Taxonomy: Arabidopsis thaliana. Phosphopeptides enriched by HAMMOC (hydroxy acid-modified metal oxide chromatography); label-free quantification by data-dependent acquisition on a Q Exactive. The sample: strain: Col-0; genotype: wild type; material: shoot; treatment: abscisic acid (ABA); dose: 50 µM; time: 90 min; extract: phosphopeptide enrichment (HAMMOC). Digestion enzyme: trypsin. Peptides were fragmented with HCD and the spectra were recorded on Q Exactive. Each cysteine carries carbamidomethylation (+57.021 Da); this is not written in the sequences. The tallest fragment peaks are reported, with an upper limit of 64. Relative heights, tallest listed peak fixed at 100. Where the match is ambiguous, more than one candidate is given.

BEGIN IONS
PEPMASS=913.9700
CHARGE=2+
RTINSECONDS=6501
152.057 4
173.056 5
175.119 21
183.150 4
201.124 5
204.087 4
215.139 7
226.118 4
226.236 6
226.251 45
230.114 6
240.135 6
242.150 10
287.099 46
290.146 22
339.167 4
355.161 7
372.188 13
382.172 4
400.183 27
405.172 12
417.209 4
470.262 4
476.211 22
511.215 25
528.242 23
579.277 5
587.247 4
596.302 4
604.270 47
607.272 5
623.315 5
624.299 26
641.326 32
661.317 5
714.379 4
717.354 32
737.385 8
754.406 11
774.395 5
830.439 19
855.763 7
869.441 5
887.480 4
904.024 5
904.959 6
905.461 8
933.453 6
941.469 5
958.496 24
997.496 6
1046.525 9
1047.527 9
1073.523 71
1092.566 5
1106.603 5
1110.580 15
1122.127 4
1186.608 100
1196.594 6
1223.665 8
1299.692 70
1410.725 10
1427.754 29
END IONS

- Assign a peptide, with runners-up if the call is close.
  {"DGNLQIIDQLIQADDR": 0.99}

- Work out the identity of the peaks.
  173.056 -> b2; 175.119 -> y1; 242.150 -> internal-LQ; 287.099 -> b3; 290.146 -> y2; 372.188 -> a4; 382.172 -> b4-H2O; 400.183 -> b4; 405.172 -> y3; 470.262 -> internal-QIID; 476.211 -> y4; 511.215 -> b5-NH3; 528.242 -> b5; 587.247 -> y5-NH3; 604.270 -> y5; 623.315 -> b6-H2O; 624.299 -> b6-NH3; 641.326 -> b6; 714.379 -> y12^2; 717.354 -> y6; 737.385 -> b7-NH3; 754.406 -> b7; 830.439 -> y7; 869.441 -> b8; 904.959 -> parent-H2O^2; 905.461 -> parent-NH3^2; 941.469 -> y8-NH3; 958.496 -> y8; 997.496 -> b9; 1073.523 -> y9; 1092.566 -> b10-H2O; 1110.580 -> b10; 1186.608 -> y10; 1223.665 -> b11; 1299.692 -> y11; 1410.725 -> y12-NH3; 1427.754 -> y12